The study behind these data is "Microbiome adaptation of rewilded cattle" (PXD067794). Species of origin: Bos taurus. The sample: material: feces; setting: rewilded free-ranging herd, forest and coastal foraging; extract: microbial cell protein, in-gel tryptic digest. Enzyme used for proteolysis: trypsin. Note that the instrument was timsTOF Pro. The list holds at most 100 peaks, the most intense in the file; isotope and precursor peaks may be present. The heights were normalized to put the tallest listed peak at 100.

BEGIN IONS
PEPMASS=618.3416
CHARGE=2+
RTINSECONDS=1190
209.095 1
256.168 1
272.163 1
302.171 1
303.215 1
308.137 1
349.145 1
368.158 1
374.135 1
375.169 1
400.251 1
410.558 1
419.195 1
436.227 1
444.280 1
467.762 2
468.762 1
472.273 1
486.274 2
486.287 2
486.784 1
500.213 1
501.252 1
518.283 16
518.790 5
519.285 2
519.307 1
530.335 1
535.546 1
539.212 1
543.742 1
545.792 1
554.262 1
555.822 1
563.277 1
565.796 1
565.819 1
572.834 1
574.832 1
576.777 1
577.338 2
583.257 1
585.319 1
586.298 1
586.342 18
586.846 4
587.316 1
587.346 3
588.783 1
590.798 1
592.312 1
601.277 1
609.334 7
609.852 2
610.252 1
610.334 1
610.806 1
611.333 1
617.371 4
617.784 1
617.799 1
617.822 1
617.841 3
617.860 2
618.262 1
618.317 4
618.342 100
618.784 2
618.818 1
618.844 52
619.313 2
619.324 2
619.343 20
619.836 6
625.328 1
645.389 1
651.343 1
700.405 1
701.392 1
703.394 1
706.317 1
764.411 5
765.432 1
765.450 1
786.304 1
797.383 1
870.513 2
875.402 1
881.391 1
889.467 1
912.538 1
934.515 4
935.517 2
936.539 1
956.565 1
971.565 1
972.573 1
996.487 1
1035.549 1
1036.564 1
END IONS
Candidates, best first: {"SLTGLM[Oxidation]SNIRK": 0.99}
Modifications: oxidation on M6
Formula: C51H94N16O17S
Calculated monoisotopic mass: 1234.6704 Da
Mass error: -1.4 ppm
Share of listed intensity explained: 74%
Backbone bonds with an ion: 6 of 10
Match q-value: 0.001
From protein: BPI fold containing family A, member 2C (BSP30C, Q0PH99)
Protein positions: 191-201
Organism: Bos taurus
Measured neutral mass: 1234.669 Da
Identified fragments: 618.342 prec++, 618.844 prec++ 13C, 619.343 prec++ 13C2, 586.342 prec-CH4SO++, 518.283 y9++, 609.334 prec-H2O++, 764.411 y6+, 586.846 prec-CH4SO++ 13C, 934.515 y8+, 587.346 prec-CH4SO++ 13C2, 935.517 y8+ 13C, 467.762 y8++, 486.287 y9-CH4SO++, 870.513 y8-CH4SO+, 1035.549 y9+, 971.565 y9-CH4SO+, 574.832 y10++, 303.215 y2+, 530.335 y4+, 486.784 y9-CH4SO++ 13C, 419.195 int(TGLM[Oxidation]), 700.405 y6-CH4SO+, 472.273 b5+, 565.819 y10-H2O++, 444.280 a5+, 302.171 b3+